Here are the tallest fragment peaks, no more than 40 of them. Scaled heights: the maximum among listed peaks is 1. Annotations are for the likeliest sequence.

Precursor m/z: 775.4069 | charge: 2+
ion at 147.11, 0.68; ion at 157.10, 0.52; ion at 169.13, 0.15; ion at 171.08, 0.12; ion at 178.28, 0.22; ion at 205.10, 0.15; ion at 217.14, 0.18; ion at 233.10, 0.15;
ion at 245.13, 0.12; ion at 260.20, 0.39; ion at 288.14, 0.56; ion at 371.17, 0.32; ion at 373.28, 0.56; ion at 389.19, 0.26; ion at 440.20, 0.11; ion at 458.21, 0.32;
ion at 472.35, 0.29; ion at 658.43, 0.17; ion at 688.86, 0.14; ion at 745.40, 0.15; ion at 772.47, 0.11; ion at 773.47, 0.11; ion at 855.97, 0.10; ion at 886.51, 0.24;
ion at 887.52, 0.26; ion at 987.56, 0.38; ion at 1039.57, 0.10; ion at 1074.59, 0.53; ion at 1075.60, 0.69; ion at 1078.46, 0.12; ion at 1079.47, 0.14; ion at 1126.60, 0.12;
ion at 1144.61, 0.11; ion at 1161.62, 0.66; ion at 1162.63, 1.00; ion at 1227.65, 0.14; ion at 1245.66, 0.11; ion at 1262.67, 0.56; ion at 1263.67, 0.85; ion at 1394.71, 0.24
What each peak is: 147.11 [y1 +K]; 260.20 [y2 +I]; 373.28 [y3 +L]; 472.35 [y4 +V]; 658.43 [y5 +W]; 772.47 [y6 +N]; 886.51 [y7 +N]; 987.56 [y8 +T]; 1074.59 [y9 +S]; 1161.62 [y10 +S]; 1262.67 [y11 +T]; 157.10 [b1 +[Carbamyl]-L]; 288.14 [b2 +M]; 389.19 [b3 +T]; 1078.46 [b9]; 1144.61 [y10-NH3]; 1245.66 [y11-NH3]; 371.17 [b3-H2O]; 458.21 [b4-H2O]; 205.10 [int(MT-CO)]; 233.10 [int(MT)]; 773.47 [y6 isotope]; 887.52 [y7 isotope]; 1075.60 [y9 isotope]; 1079.47 [b9 isotope]; 1263.67 [y11 isotope]
Best match: [Carbamyl]-LMTSSTNNWVLIK
Estimated confidence: 85%
Alternatives: none found
Monoisotopic mass: 1548.7970 Da
Precursor mass error: +1.4 ppm
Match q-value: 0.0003
Order not shown by the fragments: none

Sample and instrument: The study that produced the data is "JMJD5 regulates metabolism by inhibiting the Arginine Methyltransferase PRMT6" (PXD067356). Species in the dataset: Homo sapiens and Mus musculus. Protease used: trypsin. Fragmentation: HCD; instrument: Orbitrap Fusion Lumos.